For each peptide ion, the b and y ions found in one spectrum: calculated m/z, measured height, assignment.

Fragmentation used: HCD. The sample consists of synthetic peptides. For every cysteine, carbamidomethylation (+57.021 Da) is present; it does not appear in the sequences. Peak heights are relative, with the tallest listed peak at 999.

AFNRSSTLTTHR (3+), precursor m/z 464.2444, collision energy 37
156.593 (49) [y2++], 175.119 (551) [y1], 207.116 (53) [y3++], 219.113 (64) [b2], 245.132 (10) [b4++]
257.640 (55) [y4++], 288.648 (9) [b5++], 312.178 (244) [y2], 314.182 (13) [y5++], 408.222 (13) [y7++]
413.226 (460) [y3], 489.257 (89) [b4], 514.273 (999) [y4], 529.789 (29) [y9++], 540.278 (6) [b10++]
576.289 (45) [b5], 586.810 (353) [y10++], 608.807 (11) [b11++], 627.357 (233) [y5], 660.344 (228) [y11++]
663.321 (126) [b6], 728.405 (53) [y6], 764.369 (278) [b7], 815.437 (41) [y7], 877.453 (44) [b8]
902.469 (51) [y8], 1172.613 (5) [y10]

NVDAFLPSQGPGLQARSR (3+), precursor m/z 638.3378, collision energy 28
175.119 (28) [y1], 214.119 (143) [b2], 262.151 (10) [y2], 329.146 (74) [b3], 400.183 (54) [b4]
471.267 (13) [y9++], 547.251 (27) [b5], 578.813 (9) [y11++], 627.339 (661) [y12++], 660.335 (18) [b6]
683.881 (235) [y13++], 757.415 (308) [y14++], 792.934 (323) [y15++], 826.431 (13) [b16++], 844.420 (13) [b8]
850.447 (999) [y16++], 1253.671 (10) [y12]

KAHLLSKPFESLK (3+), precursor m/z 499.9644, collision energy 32
147.113 (546) [y1], 200.139 (92) [b2], 260.197 (64) [y2], 337.198 (129) [b3], 347.229 (148) [y3]
360.700 (690) [y6++], 389.750 (135) [b7++], 424.747 (34) [y7++], 450.282 (218) [b4], 476.271 (126) [y4]
524.805 (65) [y9++], 563.366 (147) [b5], 581.348 (143) [y10++], 623.340 (275) [y5], 649.877 (148) [y11++]
650.398 (278) [b6], 685.396 (219) [y12++], 720.393 (999) [y6], 778.493 (98) [b7], 848.488 (61) [y7]
935.520 (147) [y8], 1048.604 (127) [y9], 1161.688 (66) [y10]

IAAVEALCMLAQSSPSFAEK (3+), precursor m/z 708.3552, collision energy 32
147.113 (195) [y1], 185.128 (451) [b2], 256.166 (334) [b3], 276.155 (66) [y2], 339.676 (130) [y6++]
347.193 (132) [y3], 355.234 (90) [b4], 383.193 (69) [y7++], 484.277 (119) [b5], 494.261 (111) [y4]
555.314 (348) [b6], 581.293 (119) [y5], 668.398 (194) [b7], 678.346 (944) [y6], 765.378 (569) [y7]
828.428 (369) [b8], 852.410 (999) [y8], 959.469 (435) [b9], 980.468 (501) [y9], 1051.505 (760) [y10]
1072.553 (74) [b10], 1164.589 (164) [y11], 1295.630 (86) [y12]

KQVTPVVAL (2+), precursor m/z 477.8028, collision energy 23
132.102 (233) [y1], 203.139 (550) [y2], 277.668 (19) [b5++], 302.207 (60) [y3], 327.203 (53) [b6++]
356.229 (37) [b3], 376.737 (319) [b7++], 412.255 (214) [b8++], 457.277 (66) [b4], 498.329 (50) [y5]
554.330 (18) [b5], 599.376 (16) [y6], 653.398 (578) [b6], 752.466 (999) [b7], 823.504 (384) [b8]

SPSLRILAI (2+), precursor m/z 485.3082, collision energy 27
132.102 (414) [y1], 185.092 (338) [b2], 203.139 (532) [y2], 271.158 (25) [b5++], 272.124 (63) [b3]
316.223 (30) [y3], 327.700 (104) [b6++], 384.242 (158) [b7++], 419.761 (232) [b8++], 441.792 (822) [y8++]
541.309 (115) [b5], 585.408 (156) [y5], 654.393 (242) [b6], 698.492 (211) [y6], 767.477 (682) [b7]
785.524 (999) [y7], 838.515 (573) [b8], 882.577 (59) [y8]

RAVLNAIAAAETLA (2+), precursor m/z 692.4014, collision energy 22
203.139 (176) [y2], 304.187 (113) [y3], 327.214 (16) [b3], 405.253 (56) [b8++], 433.229 (44) [y4]
440.298 (21) [b4], 440.772 (242) [b9++], 476.290 (420) [b10++], 504.266 (59) [y5], 540.812 (489) [b11++]
575.304 (46) [y6], 591.336 (999) [b12++], 625.378 (70) [b6], 646.341 (44) [y7], 647.878 (158) [b13++]
738.462 (155) [b7], 809.499 (165) [b8], 880.536 (234) [b9], 951.573 (197) [b10], 1080.616 (193) [b11]
1181.664 (200) [b12]

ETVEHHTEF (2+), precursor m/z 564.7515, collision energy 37
166.086 (999) [y1], 231.098 (547) [b2], 459.209 (311) [b4], 533.235 (953) [y4], 596.267 (225) [b5]
670.294 (326) [y5], 733.326 (335) [b6], 799.337 (363) [y6], 834.374 (222) [b7], 898.405 (224) [y7]

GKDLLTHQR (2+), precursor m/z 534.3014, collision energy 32
175.119 (447) [y1], 186.124 (555) [b2], 301.151 (384) [b3], 303.178 (219) [y2], 327.688 (61) [y5++]
414.235 (312) [b4], 440.236 (332) [y3], 441.743 (152) [y7++], 505.791 (96) [y8++], 527.319 (111) [b5]
541.284 (999) [y4], 654.368 (846) [y5], 767.452 (542) [y6], 882.479 (978) [y7]

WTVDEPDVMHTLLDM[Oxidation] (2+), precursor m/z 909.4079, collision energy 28
166.053 (584) [y1], 281.080 (538) [y2], 288.134 (590) [b2], 394.164 (236) [y3], 502.230 (216) [b4]
594.275 (157) [y10++], 631.272 (224) [b5], 745.355 (203) [y6], 1187.543 (999) [y10], 1316.586 (156) [y11]
1431.613 (292) [y12], 1530.682 (224) [y13]